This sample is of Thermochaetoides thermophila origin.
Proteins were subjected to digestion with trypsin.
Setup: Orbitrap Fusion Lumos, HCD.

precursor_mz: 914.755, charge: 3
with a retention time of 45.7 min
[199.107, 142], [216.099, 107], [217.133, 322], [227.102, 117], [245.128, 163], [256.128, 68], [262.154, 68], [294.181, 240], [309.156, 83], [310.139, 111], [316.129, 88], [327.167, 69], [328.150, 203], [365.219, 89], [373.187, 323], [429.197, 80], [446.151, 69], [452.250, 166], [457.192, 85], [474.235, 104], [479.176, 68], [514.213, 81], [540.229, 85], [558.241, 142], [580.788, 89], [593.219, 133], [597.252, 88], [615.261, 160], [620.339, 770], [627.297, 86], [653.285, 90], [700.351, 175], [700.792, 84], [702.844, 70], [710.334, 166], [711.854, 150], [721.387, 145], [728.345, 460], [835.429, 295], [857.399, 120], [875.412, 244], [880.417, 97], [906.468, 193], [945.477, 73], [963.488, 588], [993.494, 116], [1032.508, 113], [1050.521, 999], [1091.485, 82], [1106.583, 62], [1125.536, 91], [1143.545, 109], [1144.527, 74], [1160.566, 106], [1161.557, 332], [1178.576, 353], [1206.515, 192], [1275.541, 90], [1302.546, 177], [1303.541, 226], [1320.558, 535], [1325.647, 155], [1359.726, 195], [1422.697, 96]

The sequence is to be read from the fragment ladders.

Neutral precursor mass: 2741.243 Da, from m/z 914.755 at charge 3+.

The y ions, taken from the C-terminus, build up from water plus a proton (19.018):
y2 294.181: +275.163 = possibly F + K
y3 365.219: +71.038 = A
y4 452.250: +87.031 = S
y6 620.339: +168.089 = possibly A + P
y7 721.387: +101.048 = T
y8 835.429: +114.042 = N
y9 906.468: +71.039 = A
y10 963.488: +57.020 = G
y11 1050.521: +87.033 = S
y12 1178.576: +128.055 = Q
y13 1325.647: +147.071 = F
y14 1422.697: +97.050 = P
Delta mass, final y ion to intact peptide (MH+): 1319.55 = an unresolved gap

b ions: N-terminus first, starting mass one proton (1.007):
b2 199.107: +198.100 = possibly P + T
b3 328.150: +129.043 = E
b4 429.197: +101.047 = T
b5 558.241: +129.044 = E
b6 615.261: +57.020 = G
b7 728.345: +113.084 = L/I
b8 875.412: +147.067 = F
b10 1091.485: +216.073 = possibly D + T, or E + S
b11 1206.515: +115.030 = D
b12 1320.558: +114.043 = N

So far the sequence reads [gap 198.100]ETEGLF[gap 216.073]DNPFQSGANT[gap 168.089]SA[gap 275.163], with masses in place of the unread parts. L = Leu or Ile.

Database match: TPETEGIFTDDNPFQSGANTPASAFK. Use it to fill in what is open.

- TP: calculated 198.100, observed 198.100
- TD: calculated 216.075, observed 216.073
- PA: calculated 168.090, observed 168.089
- FK: calculated 275.163, observed 275.163
The peptide's calculated mass is 2741.246 Da.

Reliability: very strong
Explained peaks:
b_2+ 199.11
internal QS 216.10
internal PF-CO 217.13
internal PE 227.10
internal PF 245.13
internal PAS 256.13
y_2+ 294.18
b_3-H2O+ 310.14
internal PASA 327.17
b_3+ 328.15
y_3+ 365.22
internal PFQ 373.19
b_4+ 429.20
internal TDDN 446.15
y_4+ 452.25
internal PETE 457.19
internal PASAF 474.24
internal FTDD 479.18
internal PETEG 514.21
b_5-H2O+ 540.23
b_5+ 558.24
y_12-H2O++ 580.79
b_6-H2O+ 597.25
b_6+ 615.26
y_6+ 620.34
internal PETEGI 627.30
a_7+ 700.35
y_14-H2O++ 702.84
b_7-H2O+ 710.33
y_14++ 711.85
y_7+ 721.39
b_7+ 728.35
y_8+ 835.43
b_8-H2O+ 857.40
b_8+ 875.41
y_9+ 906.47
y_10-H2O+ 945.48
y_10+ 963.49
y_11-H2O+ 1032.51
y_11+ 1050.52
b_10+ 1091.49
y_12-H2O+ 1160.57
y_12-NH3+ 1161.56
y_12+ 1178.58
b_11+ 1206.52
b_12-H2O+ 1302.55
b_12-NH3+ 1303.54
b_12+ 1320.56
y_13+ 1325.65
y_14+ 1422.70
Likely co-fragmented peptide: KSEIFSTFSDNQPGVLIQVYEGER [z=3] - y_5+ 653.29, y_7+ 880.42, y_8+ 993.49, y_9+ 1106.58, y_12+ 1359.73